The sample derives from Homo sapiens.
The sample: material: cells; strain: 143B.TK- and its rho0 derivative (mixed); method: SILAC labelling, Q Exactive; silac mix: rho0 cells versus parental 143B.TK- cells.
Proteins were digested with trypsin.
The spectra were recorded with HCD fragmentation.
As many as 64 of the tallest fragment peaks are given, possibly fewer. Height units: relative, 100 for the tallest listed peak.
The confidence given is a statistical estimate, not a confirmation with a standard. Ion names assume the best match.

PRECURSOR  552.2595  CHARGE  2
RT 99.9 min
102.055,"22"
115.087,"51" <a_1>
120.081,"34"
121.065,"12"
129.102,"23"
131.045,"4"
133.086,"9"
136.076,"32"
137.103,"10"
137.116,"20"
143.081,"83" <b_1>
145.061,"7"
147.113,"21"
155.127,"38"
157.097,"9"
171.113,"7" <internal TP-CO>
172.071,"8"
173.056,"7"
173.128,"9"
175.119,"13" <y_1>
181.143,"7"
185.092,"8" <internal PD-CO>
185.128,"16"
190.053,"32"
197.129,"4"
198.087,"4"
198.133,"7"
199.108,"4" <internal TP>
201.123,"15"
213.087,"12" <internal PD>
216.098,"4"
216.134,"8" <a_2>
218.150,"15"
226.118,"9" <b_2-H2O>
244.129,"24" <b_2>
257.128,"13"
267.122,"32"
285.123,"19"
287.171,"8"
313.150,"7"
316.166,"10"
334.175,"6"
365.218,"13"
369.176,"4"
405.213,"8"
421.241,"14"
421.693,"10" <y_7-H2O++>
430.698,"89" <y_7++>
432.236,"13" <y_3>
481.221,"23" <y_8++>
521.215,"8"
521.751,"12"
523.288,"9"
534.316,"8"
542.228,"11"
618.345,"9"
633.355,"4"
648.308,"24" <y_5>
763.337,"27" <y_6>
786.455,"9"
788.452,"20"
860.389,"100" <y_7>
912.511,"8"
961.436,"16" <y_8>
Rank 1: (carb)-VTPDTDWAR - 99%
Formula: C47H70N14O17; Precursor mass error: +0.1 ppm; Observed mass: 1102.504 Da